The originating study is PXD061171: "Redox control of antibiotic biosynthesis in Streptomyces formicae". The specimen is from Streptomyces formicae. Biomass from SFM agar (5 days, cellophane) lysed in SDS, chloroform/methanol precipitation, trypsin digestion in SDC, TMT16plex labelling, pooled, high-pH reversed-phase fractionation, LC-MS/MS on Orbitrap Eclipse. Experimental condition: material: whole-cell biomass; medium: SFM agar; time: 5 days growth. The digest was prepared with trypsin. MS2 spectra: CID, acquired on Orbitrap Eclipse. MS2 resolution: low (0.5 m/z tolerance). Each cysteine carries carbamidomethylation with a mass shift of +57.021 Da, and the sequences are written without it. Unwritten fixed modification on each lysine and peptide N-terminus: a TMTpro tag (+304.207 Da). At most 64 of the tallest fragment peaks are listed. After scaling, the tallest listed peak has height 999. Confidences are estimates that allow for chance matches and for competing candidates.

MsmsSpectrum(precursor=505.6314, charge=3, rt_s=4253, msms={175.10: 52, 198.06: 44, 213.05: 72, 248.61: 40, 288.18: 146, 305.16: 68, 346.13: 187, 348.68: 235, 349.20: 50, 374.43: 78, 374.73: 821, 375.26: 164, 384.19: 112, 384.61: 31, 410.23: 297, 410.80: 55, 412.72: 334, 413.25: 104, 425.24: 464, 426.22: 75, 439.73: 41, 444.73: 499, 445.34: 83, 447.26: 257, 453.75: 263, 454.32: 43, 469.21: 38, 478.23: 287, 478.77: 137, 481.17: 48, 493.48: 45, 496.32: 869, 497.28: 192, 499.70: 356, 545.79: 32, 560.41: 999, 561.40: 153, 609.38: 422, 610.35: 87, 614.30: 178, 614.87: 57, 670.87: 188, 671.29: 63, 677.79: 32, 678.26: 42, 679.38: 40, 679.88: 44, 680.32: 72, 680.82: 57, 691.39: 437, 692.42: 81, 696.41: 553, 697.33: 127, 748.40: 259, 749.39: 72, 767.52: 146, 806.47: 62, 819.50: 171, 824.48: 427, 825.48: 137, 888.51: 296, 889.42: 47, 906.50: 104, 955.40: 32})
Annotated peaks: 175.10 -> y_1; 288.18 -> y_2; 425.24 -> y_3; 496.32 -> y_4; 248.61 -> y_4++; 609.38 -> y_5; 305.16 -> y_5++; 696.41 -> y_6; 348.68 -> y_6++; 767.52 -> y_7; 384.19 -> y_7++; 824.48 -> y_8; 412.72 -> y_8++; 955.40 -> y_9; 447.26 -> b_2; 560.41 -> b_3; 691.39 -> b_4; 748.40 -> b_5; 819.50 -> b_6; 410.23 -> b_6++; 906.50 -> b_7; 453.75 -> b_7++; 545.79 -> b_9++; 614.30 -> b_10++; 670.87 -> b_11++; 806.47 -> y_8-H2O; 469.21 -> y_9-H2O++; 888.51 -> b_7-H2O; 444.73 -> b_7-H2O++; 374.73 -> b_5++ or y_11-H2O+++; 478.23 -> y_9++ or y_4-H2O; 499.70 -> precursor-H2O+++; 426.22 -> y_3 isotope; 497.28 -> y_4 isotope; 561.40 -> b_3 isotope; 610.35 -> y_5 isotope; 692.42 -> b_4 isotope; 697.33 -> y_6 isotope; 749.39 -> b_5 isotope; 825.48 -> y_8 isotope; 889.42 -> b_7-H2O isotope
Suggested sequence: AALMGASLAHLR, very high, 99%
Modifications: only the fixed ones; Theoretical neutral mass: 1513.8724 Da; Precursor error: +0.0 ppm; Cleavages seen: 10 of 11; Protein match: Zinc carboxypeptidase (KY5_1872c, A0A291Q522); Organism: Streptomyces formicae; Order not shown by the fragments: A1-A2